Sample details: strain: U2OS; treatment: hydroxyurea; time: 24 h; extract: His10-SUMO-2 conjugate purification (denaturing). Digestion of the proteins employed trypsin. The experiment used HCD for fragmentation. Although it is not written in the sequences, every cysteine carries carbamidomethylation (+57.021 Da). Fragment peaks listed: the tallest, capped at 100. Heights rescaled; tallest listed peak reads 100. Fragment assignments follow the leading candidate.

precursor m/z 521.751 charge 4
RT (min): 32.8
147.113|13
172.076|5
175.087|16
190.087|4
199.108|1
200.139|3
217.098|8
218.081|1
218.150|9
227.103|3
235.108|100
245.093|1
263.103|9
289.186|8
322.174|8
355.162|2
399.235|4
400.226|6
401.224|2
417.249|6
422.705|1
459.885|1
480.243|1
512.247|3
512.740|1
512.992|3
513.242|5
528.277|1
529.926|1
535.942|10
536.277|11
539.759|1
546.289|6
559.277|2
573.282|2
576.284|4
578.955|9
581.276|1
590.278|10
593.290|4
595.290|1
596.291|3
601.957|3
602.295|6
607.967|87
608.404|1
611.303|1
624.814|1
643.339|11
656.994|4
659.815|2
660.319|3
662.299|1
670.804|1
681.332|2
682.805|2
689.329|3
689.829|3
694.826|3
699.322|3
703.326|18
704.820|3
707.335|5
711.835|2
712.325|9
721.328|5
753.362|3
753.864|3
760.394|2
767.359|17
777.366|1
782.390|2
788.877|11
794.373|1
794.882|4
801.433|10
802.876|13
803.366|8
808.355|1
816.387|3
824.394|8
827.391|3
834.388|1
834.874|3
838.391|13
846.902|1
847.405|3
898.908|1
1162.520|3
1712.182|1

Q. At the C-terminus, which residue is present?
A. Residue: lysine (K).

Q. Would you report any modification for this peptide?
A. No reportable modification.

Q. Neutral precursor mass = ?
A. The expression (m/z − 1.00728) × 4 evaluates to 2082.975 Da.

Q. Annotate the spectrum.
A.
* 147.113 = y1
* 218.150 = y2
* 289.186 = y3
* 417.249 = y4
* 546.289 = y5
* 643.339 = y6
* 322.174 = y6²⁺
* 535.942 = y14³⁺
* 578.955 = y15³⁺
* 607.967 = y16³⁺
* 656.994 = y17³⁺
* 263.103 = b2
* 670.804 = b11²⁺
* 721.328 = b12²⁺
* 200.139 = y2-H2O
* 399.235 = y4-H2O
* 528.277 = y5-H2O
* 245.093 = b2-H2O
* 712.325 = b12-H2O²⁺
* 235.108 = a2
* 199.108 = int. TP
* 227.103 = int. PE
* 355.162 = int. PEQ
* 536.277 = y14³⁺+i

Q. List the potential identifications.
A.
* DFSESRNNRFSTPEQAAK: confident, 99%

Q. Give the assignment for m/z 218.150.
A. m/z 218.150 is y2: the last 2 residues (AK), charge 1+.

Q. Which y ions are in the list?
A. y1, y2, y3, y4, y5, y6, y14, y15, y16 and y17.

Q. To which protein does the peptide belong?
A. Heterogeneous nuclear ribonucleoprotein L (HNRNPL, P14866), residues 476 to 493.